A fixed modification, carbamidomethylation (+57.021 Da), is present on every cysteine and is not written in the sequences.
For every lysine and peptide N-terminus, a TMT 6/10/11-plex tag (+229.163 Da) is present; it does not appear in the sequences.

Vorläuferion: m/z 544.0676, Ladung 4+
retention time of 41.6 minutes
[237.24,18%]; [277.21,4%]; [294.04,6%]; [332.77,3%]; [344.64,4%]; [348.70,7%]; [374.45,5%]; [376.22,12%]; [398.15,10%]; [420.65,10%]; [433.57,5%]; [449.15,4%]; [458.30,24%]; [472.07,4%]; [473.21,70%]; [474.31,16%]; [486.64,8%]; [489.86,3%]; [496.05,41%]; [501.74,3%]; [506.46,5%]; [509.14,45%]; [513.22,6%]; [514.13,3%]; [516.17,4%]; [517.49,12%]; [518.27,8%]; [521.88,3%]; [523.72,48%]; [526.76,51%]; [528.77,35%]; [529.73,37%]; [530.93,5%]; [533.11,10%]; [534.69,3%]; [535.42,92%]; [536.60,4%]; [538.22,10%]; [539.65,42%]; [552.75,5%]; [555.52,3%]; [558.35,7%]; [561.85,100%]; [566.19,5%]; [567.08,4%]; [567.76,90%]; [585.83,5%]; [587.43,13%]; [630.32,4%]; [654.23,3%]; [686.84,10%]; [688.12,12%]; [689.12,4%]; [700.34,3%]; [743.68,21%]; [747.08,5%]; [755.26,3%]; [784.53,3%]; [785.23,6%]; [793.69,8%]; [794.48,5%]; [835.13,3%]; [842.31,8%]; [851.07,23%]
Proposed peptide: ALLHSDQHQLLTNPK
Confidence: 99%
Other candidates: none close
PTMs: only the fixed ones; Chemical formula: C91[13C]8H163N25[15N]2O27; Theoretical neutral mass: 2172.2421 Da; Precursor mass error: -0.4 ppm; Matched intensity: 42%; Bond coverage: 7 of 14; Source protein: Calcium-activated potassium channel subunit beta-4 (Kcnmb4, Q9JIN6); Protein's organism: Mus musculus; Order not shown by the fragments: A1-H8
Fragment assignments:
| m/z | ion |
|---|---|
| 567.76 | b13(3+) |
| 473.21 | y2 |
| 539.65 | parent-H2O(4+) |
| 496.05 | b11(3+) |
| 529.73 | b12(3+) |
| 851.07 | b13(2+) |
| 743.68 | b11(2+) |
| 237.24 | y2(2+) |
| 474.31 | y2 isotope |
| 587.43 | y3 or y13(3+) |
| 376.22 | y1 |
| 688.12 | y4 |
| 686.84 | b10(2+) |
| 420.65 | b9(3+) |
| 842.31 | b13-H2O(2+) or b13-NH3(2+) |
| 630.32 | b9(2+) |
| 689.12 | y4 isotope |
| 521.88 | y7(2+) |

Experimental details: In terms of species, the sample is from Mus musculus. Proteolytic enzyme: trypsin. Spectra were acquired by CID fragmentation. The fragment scans are low resolution (about ±0.5 m/z).